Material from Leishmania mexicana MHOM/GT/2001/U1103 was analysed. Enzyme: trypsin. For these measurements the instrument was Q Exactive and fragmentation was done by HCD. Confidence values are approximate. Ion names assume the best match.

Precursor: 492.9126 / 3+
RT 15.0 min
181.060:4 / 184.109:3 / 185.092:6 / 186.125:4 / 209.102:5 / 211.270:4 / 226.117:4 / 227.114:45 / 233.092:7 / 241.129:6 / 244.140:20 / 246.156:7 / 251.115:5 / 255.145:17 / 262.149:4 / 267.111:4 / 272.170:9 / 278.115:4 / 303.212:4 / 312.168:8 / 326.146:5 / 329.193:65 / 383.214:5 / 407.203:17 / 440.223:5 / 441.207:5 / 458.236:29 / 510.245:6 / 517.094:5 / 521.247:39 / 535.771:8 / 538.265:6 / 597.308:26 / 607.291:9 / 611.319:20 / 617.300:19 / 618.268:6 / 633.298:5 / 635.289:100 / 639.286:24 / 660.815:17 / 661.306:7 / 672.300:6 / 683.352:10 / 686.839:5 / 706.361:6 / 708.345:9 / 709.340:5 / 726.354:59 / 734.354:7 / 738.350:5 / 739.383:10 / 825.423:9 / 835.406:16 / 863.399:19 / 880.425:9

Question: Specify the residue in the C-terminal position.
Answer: Arginine, i.e. R.

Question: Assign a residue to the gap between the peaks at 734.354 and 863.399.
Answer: Gap 129.045: glutamate (E), residue mass 129.043.

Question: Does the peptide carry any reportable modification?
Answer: Nope.

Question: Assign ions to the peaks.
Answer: 272.17 y(2), 329.19 y(3), 458.24 y(4), 535.77 y(9)(2+), 617.30 y(10)(2+), 244.14 b(2), 407.20 b(3), 521.25 b(4), 635.29 b(5), 734.35 b(6), 863.40 b(7), 255.15 y(2)-17, 312.17 y(3)-17, 440.22 y(4)-18, 441.21 y(4)-17, 597.31 y(5)-17, 726.35 y(6)-17, 825.42 y(7)-17, 686.84 y(11)-17(2+), 227.11 b(2)-17, 618.27 b(5)-17, 607.29 a(5), 706.36 a(6), 835.41 a(7), 278.12 int(YN)

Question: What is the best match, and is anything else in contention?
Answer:
1) SRYNNVEREGPR	strong

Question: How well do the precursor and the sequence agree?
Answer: The expected m/z is 492.9149, making the error -4.7 ppm.

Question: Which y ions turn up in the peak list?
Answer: y2, y3, y4, y9 and y10.

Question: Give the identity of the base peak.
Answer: The annotation at m/z 635.289 is b(5), which stands for the first 5 residues (SRYNN), charge 1+.

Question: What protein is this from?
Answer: Uncharacterized protein (LMXM_28_0740, E9AZN6), residues 197 to 208.